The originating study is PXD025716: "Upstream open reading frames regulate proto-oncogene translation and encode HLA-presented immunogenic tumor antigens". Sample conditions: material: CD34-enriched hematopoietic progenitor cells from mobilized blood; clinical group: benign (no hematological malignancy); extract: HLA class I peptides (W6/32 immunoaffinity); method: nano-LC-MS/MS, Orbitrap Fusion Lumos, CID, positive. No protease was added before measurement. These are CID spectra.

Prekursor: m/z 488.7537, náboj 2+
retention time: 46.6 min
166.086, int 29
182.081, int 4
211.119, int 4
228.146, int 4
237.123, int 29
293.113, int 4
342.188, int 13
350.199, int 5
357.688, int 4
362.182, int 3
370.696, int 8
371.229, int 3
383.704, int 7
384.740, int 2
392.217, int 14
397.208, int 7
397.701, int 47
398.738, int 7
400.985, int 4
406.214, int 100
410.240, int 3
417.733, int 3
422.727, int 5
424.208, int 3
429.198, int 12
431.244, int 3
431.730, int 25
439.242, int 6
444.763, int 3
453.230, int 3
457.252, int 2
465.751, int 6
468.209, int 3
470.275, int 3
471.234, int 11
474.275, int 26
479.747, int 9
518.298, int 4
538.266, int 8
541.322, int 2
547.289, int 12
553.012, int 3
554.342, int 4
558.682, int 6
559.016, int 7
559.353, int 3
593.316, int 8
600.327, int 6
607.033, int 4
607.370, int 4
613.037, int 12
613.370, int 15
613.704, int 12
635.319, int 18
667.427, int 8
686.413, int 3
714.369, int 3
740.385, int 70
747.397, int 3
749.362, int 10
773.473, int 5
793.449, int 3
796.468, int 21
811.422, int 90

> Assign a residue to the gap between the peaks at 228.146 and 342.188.
The two peaks differ by 114.042; this matches asparagine (N), residue mass 114.043.

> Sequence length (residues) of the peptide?
9 residues.

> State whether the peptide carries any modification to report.
No modification to report.

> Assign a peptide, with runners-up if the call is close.
1. ARNPPGFAF - very high

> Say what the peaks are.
{"b8++": 406.214, "b8": 811.422, "b7": 740.385, "b8-NH3++": 397.701, "y1": 166.086, "y2": 237.123, "y6": 635.319, "b3": 342.188, "y7": 749.362, "prec-H2O++": 479.747, "b7++": 370.696, "b6": 593.316, "y5": 538.266, "b8-H2O++": 397.208, "b4": 439.242, "b2": 228.146, "b2-NH3": 211.119, "b7-NH3++": 362.182, "y8++": 453.230}

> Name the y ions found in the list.
y1, y2, y5, y6, y7 and y8.